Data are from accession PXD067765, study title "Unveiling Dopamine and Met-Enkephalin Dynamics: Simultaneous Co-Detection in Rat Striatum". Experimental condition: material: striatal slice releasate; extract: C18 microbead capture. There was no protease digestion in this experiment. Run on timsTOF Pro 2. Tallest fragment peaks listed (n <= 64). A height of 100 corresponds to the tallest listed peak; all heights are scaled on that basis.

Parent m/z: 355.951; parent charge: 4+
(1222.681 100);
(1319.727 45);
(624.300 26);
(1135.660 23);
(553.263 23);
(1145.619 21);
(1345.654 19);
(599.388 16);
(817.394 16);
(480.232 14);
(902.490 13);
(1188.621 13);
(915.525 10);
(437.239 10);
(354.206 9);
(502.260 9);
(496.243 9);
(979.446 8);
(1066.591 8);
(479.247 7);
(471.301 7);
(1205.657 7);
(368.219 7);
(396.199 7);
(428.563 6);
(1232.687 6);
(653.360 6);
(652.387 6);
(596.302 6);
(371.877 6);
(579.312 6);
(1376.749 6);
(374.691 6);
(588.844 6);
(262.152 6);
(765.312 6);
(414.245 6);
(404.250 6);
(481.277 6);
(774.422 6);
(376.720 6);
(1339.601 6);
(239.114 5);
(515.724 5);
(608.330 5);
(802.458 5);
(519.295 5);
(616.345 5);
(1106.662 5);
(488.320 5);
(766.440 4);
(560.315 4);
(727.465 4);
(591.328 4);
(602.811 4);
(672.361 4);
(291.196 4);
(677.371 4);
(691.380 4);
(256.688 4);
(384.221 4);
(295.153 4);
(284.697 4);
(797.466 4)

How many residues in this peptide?
It contains 13 residues.

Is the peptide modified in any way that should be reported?
No modification to report.

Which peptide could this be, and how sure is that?
TPSVRKKAGSFSR
How sure: 0.99
Also possible: -

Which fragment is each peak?
262.152 y2+
471.301 internal SVRK
496.243 y4+
553.263 y5+
624.300 y6+
1135.660 y10+
1205.657 y11-NH3+
1222.681 y11+
1319.727 y12+